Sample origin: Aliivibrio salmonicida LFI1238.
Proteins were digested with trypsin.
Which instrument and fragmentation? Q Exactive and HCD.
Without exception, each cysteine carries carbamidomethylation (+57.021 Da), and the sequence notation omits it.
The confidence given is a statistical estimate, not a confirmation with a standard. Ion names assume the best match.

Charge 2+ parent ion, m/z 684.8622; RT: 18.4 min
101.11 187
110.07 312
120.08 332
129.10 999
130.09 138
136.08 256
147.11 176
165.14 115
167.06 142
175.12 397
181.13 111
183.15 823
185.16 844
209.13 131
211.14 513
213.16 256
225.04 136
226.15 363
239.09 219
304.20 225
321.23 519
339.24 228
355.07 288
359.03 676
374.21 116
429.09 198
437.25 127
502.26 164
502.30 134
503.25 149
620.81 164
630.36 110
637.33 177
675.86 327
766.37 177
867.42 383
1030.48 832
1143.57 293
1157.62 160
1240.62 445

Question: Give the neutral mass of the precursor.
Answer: 1367.710 Da, calculated as (m/z − 1.00728) × 2.

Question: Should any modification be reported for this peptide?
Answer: None to report.

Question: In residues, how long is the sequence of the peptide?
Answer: A total of 11 residues.

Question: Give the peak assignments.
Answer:
- y8, 1030.48
- internal PI-CO, 183.15
- b3-H2O, 321.23
- internal PI, 211.14
- y10, 1240.62
- y1, 175.12
- y7, 867.42
- b2, 226.15
- precursor-H2O++, 675.86
- y9, 1143.57
- Y immonium, 136.08
- b3, 339.24
- a1, 101.11
- y5, 637.33
- y6, 766.37
- y10++, 620.81
- b4, 502.30
- b2-NH3, 209.13
- y3, 437.25
- internal PIY, 374.21

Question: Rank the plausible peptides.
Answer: KPIYTEAEVYR
Chance of being right: 0.99

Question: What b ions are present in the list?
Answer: b2, b3 and b4.